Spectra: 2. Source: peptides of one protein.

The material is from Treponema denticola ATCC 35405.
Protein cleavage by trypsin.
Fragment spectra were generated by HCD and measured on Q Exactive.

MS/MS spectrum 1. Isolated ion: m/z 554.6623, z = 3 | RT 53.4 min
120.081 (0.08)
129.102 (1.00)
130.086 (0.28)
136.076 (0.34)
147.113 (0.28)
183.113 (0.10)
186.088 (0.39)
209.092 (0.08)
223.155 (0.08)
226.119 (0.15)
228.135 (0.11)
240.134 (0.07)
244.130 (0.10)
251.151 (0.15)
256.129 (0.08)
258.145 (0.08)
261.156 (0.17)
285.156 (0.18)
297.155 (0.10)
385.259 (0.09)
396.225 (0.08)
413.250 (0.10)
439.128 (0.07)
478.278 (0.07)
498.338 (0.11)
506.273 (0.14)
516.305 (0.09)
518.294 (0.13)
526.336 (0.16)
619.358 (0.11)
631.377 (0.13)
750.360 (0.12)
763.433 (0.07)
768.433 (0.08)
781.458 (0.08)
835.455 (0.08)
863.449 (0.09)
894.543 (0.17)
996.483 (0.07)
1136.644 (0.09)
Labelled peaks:
y1: 147.113
y2: 261.156
y5: 518.294
y6: 631.377
y7: 768.433
y11: 1136.644
b4: 413.250
b5: 526.336
b8: 781.458
b9: 894.543
b10²⁺: 516.305
y1-H2O: 129.102
y1-NH3: 130.086
y2-NH3: 244.130
b3-NH3: 297.155
b4-NH3: 396.225
a4: 385.259
a5: 498.338
int(LGS-H2O): 240.134
int(PGT): 256.129
int(LGS): 258.145
int(GQV): 285.156
int(PGTLH): 506.273
int(PGTLHL): 619.358
Potential peptides:
#1 KGQVIPGTLHLGSLNK	firm, 99%

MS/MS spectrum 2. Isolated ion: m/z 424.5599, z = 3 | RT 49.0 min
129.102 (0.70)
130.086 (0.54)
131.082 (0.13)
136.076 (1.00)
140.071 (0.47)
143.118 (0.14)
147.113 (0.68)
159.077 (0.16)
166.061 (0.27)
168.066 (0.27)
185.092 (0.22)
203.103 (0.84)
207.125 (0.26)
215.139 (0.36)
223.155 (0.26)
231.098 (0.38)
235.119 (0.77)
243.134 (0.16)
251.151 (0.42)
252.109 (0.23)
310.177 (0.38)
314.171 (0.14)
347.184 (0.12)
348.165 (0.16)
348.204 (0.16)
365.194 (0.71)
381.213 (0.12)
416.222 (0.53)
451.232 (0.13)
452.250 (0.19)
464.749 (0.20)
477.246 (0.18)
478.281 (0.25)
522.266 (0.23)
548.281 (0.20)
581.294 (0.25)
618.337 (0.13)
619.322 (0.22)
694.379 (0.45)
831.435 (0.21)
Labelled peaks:
y1: 147.113
y2: 310.177
y3: 381.213
y4: 452.250
y5: 581.294
y6: 694.379
y7: 831.435
y7²⁺: 416.222
y8²⁺: 464.749
b2: 231.098
y1-H2O: 129.102
y1-NH3: 130.086
a2: 203.103
int(PH-CO): 207.125
int(EL-CO): 215.139
int(HL-CO): 223.155
int(PH): 235.119
int(EL): 243.134
int(HL): 251.151
int(LEA): 314.171
int(LPH): 348.204
int(HLEA): 451.232
int(ELPH): 477.246
int(PHLEA): 548.281
int(PHLEAA): 619.322
imm(Y): 136.076
Potential peptides:
#1 TELPHLEAAYK	firm, 99%

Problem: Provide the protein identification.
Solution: Thioredoxin domain-containing protein (TDE_2372, Q73K50).

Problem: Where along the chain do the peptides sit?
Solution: TELPHLEAAYK (94-104), KGQVIPGTLHLGSLNK (170-185).

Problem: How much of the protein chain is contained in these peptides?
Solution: A total of 27 of 202 residues (13%).